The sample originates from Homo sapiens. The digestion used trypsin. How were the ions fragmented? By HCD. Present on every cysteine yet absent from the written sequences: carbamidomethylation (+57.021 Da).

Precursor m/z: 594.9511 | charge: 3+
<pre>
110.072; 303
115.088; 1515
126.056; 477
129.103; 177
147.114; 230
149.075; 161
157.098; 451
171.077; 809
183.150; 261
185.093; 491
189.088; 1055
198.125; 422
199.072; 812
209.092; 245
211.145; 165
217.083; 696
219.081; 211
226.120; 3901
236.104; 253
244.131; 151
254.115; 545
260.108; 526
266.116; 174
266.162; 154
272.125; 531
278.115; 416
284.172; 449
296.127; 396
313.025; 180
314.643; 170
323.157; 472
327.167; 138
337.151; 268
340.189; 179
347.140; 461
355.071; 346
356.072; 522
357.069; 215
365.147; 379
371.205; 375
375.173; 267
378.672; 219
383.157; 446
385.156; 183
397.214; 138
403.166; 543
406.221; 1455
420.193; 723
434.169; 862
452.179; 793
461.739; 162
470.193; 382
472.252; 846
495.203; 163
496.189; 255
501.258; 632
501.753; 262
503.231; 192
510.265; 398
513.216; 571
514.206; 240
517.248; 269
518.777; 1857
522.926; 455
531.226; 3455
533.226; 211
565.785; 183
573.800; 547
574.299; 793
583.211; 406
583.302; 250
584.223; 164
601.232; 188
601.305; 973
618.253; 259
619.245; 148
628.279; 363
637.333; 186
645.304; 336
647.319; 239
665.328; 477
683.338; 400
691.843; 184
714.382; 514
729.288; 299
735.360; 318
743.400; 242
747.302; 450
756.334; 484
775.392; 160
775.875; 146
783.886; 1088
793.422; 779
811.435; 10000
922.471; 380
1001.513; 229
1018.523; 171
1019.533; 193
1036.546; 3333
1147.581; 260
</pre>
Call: ESPSSMQPQPLETSHK (0.99)
Organism: Homo sapiens | Observed mass: 1781.831 Da
Peak identities: 110.072: immonium H, 129.103: y1-H2O, 147.114: y1, 157.098: internal SP-CO, 183.150: internal PL-CO, 185.093: internal SP, 189.088: a2, 198.125: internal QP-CO, 199.072: b2-H2O, 211.145: internal PL, 217.083: b2, 219.081: internal SM, 226.120: internal QP, 254.115: internal SPS-H2O, 260.108: internal MQ, 266.162: y2-H2O, 272.125: internal SPS, 284.172: y2, 296.127: b3-H2O, 340.189: internal PLE, 347.140: internal SMQ, 371.205: y3, 383.157: b4-H2O, 397.214: y7-H2O^2, 403.166: internal PSSM, 406.221: y7^2, 434.169: internal SSMQ, 461.739: y8-NH3^2, 470.193: b5-H2O, 472.252: y4, 510.265: y9-NH3^2, 518.777: y9^2, 522.926: y14^3, 531.226: internal PSSMQ, 573.800: y10-H2O^2, 574.299: y10-NH3^2, 601.232: b6-H2O, 619.245: b6, 628.279: internal PSSMQP, 665.328: internal PLETSH, 691.843: y12^2, 714.382: y6, 729.288: b7-H2O, 735.360: y13^2, 747.302: b7, 783.886: y14^2, 793.422: y7-H2O, 811.435: y7, 922.471: y8-NH3, 1036.546: y9, 1147.581: y10-NH3